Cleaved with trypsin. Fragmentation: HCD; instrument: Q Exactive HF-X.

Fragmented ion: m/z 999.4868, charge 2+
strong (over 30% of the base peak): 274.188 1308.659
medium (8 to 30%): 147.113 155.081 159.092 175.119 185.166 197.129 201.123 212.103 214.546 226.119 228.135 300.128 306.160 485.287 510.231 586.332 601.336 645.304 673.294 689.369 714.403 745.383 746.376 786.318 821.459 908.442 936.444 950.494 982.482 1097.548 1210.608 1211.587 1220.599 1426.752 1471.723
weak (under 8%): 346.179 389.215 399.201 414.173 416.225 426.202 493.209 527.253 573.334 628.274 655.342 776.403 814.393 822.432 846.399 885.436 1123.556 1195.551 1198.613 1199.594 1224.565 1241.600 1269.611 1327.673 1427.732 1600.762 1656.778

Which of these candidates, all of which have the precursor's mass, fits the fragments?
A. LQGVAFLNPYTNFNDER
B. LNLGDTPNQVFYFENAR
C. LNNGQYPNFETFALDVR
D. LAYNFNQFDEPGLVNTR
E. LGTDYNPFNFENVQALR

C, LNNGQYPNFETFALDVR. Matched b and y ions: 2 for A, 4 for B, 13 for C, 1 for D and 1 for E.

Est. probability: 99%
Fragment ions: y11 = 1308.659, y2 = 274.188, y1 = 175.119, y12 = 1471.723, b2 = 228.135, y7 = 821.459, b6-NH3 = 673.294, PN internal = 212.103, y8 = 950.494, NGQ internal = 300.128, b5-NH3 = 510.231, y9 = 1097.548, y3 = 389.215, y5 = 573.334, b4 = 399.201, b5 = 527.253, y14 = 1656.778, NNGQ internal = 414.173